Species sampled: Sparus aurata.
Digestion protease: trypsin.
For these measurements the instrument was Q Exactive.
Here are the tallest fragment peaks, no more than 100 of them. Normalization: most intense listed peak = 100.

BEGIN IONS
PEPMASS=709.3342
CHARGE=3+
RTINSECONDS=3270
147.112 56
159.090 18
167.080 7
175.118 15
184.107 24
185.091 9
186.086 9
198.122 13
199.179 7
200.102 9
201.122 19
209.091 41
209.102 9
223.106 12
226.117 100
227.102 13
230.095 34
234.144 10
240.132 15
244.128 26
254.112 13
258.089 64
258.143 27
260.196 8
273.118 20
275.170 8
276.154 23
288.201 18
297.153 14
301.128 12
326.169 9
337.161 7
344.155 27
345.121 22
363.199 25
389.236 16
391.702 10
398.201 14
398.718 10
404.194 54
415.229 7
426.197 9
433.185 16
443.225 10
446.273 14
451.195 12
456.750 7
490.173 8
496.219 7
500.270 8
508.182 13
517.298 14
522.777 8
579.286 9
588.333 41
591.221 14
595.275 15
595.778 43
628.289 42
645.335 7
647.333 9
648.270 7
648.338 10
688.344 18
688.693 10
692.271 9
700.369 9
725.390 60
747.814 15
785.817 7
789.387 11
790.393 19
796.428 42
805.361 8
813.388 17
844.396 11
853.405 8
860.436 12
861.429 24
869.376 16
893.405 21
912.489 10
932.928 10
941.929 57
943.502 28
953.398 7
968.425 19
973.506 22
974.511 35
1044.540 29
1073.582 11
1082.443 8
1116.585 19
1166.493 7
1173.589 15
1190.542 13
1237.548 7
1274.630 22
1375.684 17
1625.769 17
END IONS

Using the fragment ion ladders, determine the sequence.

The precursor is at m/z 709.3342, its charge is 3+, and its neutral mass is 2124.981 Da.

Stepping through the y ions from the C-terminus, beginning from water plus a proton (19.018):
y1 147.112: +128.094 = K
y2 276.154: +129.042 = E
y3 389.236: +113.082 = L/I
y4 517.298: +128.062 = Q
y5 588.333: +71.035 = A
y6 725.390: +137.057 = H
y7 796.428: +71.038 = A
y8 943.502: +147.074 = F
y9 1044.540: +101.038 = T
y10 1173.589: +129.049 = E
y11 1274.630: +101.041 = T
y12 1375.684: +101.054 = T
y14 1625.769: +250.085 = perhaps S + Y (order unknown)
MH+ exceeds the last y ion by 500.22, corresponding to a stretch of undetermined residues

Stepping through the b ions from the N-terminus, beginning from a proton (1.007):
b2 244.128: +243.121 = perhaps D + K, or G + W, or R + S (order unknown)
b? 953.398: +709.270 = a stretch of undetermined residues
b? 1082.443: +129.045 = E

Given the precursor mass, the b ion at 244.128 and the y ion at 1625.769 break bonds that are 257.10 apart: perhaps A + W, or C(+57.02) + P, or E + Q (order unknown)

That gives (243.121 Da)(257.10 Da)(250.085 Da)TTETFAHAQLEK; these steps do not settle the rest. L stands for leucine or isoleucine, which have the same mass.

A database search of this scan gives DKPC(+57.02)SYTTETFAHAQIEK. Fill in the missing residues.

Gap 243.121 -> DK (243.122)
Gap 257.10 -> PC(+57.02) (257.083)
Gap 250.085 -> SY (250.095)
Calculated mass 2124.979 Da; observed 2124.981 Da.

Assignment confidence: 99%
Peak identities:
  226.117 b2-H2O
  258.089 internal PC(+57.02)
  725.390 y6
  941.929 y16²⁺
  147.112 y1
  796.428 y7
  628.289 y16³⁺
  588.333 y5
  230.095 internal PC(+57.02)-CO
  1044.540 y9
  943.502 y8
  258.143 y2-H2O
  244.128 b2
  363.199 y6²⁺
  276.154 y2
  1274.630 y11
  345.121 internal PC(+57.02)S
  893.405 y15²⁺
  688.344 y12²⁺
  1625.769 y14
  813.388 y14²⁺
  1375.684 y12
  869.376 b15²⁺
  389.236 y3
  1173.589 y10
  517.298 y4
  227.102 b2-NH3
  508.182 internal PC(+57.02)SY
  932.928 y16-H2O²⁺
  398.718 y7²⁺
  200.102 internal AQ
  209.102 internal AH
  522.777 y9²⁺
  1082.443 b9
  500.270 y4-NH3
  337.161 internal HAQ
  953.398 b8